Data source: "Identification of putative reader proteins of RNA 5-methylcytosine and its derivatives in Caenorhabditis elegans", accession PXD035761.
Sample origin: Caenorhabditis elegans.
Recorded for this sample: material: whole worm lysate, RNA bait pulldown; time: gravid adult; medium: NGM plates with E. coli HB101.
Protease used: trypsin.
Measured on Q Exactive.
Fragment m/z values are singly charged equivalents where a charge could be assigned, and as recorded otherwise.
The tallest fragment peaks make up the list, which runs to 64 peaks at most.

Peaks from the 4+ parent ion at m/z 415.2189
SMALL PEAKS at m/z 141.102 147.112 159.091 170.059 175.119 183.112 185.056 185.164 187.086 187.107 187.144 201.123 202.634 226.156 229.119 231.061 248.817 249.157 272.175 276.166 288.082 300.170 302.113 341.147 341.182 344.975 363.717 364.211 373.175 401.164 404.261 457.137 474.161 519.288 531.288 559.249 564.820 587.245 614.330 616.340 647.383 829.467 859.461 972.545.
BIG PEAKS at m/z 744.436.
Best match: LWDDGVIDPKDTRK, probability 0.99
Chemical formula: C73H116N20O24 | Monoisotopic mass: 1656.8471 Da | Precursor error: -0.4 ppm | Backbone bonds with an ion: 10 of 13 | From protein: Probable methylcrotonoyl-CoA carboxylase beta chain, mitochondrial (mccc-2, P34385) | Taxon: Caenorhabditis elegans | Measured neutral mass: 1656.846 Da | Stretches of unproven order: L1-W2, T12-R13
Fragment matches: y(6) (744.436), y(4) (519.288), y(8) (972.545), y(3) (404.261), y(5) (647.383), W immonium (159.091), b(5) (587.245), y(7) (859.461), internal-ID (229.119), internal-DDG (288.082), internal-ID-CO (201.123), b(2) (300.170), a(2) (272.175), internal-PK (226.156), internal-DPK (341.182), y(3)++ (202.634), y(1) (147.112), y(6)-H2O++ (363.717), y(6)+++ (248.817), y(6)-NH3++ (364.211), y(10)++ (564.820), internal-DD (231.061), internal-WDDG (474.161), a(5) (559.249), internal-WD (302.113)